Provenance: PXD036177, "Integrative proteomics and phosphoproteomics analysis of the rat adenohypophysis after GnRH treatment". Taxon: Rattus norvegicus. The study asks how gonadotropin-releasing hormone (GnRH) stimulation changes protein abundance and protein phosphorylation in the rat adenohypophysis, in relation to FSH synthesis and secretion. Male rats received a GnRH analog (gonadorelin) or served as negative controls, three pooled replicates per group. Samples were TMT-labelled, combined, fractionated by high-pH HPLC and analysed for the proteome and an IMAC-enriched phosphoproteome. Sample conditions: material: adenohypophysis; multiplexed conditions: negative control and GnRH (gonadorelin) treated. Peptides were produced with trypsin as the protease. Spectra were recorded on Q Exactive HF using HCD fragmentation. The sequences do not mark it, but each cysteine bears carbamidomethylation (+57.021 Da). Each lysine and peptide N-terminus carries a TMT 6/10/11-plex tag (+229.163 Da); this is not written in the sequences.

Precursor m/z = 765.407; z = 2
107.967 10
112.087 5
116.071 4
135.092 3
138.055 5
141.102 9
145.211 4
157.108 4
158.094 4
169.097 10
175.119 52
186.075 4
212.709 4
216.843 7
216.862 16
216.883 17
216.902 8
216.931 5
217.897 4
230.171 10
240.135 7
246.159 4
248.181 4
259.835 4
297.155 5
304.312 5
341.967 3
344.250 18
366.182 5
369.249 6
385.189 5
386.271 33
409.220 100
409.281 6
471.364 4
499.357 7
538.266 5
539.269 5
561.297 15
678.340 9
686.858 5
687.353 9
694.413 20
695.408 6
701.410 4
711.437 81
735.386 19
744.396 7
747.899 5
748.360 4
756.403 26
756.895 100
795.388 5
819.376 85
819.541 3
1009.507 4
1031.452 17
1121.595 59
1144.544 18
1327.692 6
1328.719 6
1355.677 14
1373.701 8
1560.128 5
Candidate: RLPDAHSDYAR (confidence 0.95)
Mods: only the fixed ones
Theoretical neutral mass: 1528.7949 Da
Backbone bonds with an ion: 6 of 10
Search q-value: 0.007
Measured neutral mass: 1528.799 Da
Residues the ladder does not order: P3-D4, A5-D8
Assignments:
  409.220 y(3)
  756.895 p-NH3(2+)
  819.376 y(7)
  711.437 b(4)
  1121.595 b(8)
  175.119 y(1)
  386.271 b(1)
  756.403 p-H2O(2+)
  694.413 b(4)-NH3
  1144.544 y(10)
  1031.452 y(9)
  561.297 b(8)(2+)
  1355.677 b(10)
  230.171 cleaved tag
  678.340 b(10)(2+)
  499.357 b(2)
  1327.692 a(10)
  112.087 R-NH3 immonium
  158.094 y(1)-NH3
  471.364 a(2)
  246.159 y(2)
  157.108 y(1)-H2O